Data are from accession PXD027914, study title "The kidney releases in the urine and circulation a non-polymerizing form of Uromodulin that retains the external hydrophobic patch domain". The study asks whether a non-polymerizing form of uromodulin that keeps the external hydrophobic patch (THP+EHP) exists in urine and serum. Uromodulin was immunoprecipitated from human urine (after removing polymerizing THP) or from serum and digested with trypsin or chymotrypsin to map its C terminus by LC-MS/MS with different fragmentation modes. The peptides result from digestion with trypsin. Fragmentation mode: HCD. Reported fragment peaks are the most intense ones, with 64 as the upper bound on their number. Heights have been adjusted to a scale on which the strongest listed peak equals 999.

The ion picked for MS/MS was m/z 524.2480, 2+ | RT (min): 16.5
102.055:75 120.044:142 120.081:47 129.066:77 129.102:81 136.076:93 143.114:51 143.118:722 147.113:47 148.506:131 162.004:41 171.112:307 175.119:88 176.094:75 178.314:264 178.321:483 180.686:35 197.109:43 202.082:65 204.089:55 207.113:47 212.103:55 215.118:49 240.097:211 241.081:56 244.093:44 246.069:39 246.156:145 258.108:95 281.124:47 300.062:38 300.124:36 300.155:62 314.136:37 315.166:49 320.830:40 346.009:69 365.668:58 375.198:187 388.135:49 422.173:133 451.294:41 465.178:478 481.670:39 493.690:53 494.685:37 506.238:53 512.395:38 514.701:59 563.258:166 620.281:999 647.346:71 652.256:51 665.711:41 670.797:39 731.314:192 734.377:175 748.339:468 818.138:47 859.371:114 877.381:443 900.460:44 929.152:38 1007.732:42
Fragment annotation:
- 175.12: y_1
- 246.16: y_2
- 375.20: y_3
- 506.24: y_4
- 563.26: y_5
- 620.28: y_6
- 748.34: y_7
- 877.38: y_8
- 171.11: b_2
- 300.16: b_3
- 731.31: y_7-17
- 365.67: y_7-18(2+)
- 859.37: y_8-18
- 143.12: a_2
- 240.10: EQ-18 internal
- 258.11: EQ internal
- 102.06: imm(E)
Leading candidate: GIEQGGMEAR
Probability correct: 99%
Modifications: none; Matched intensity: 54%; Bonds covered: 8 of 9; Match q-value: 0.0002; Neutral mass: 1046.481 Da; Order not fixed by the main ion series: G1-I2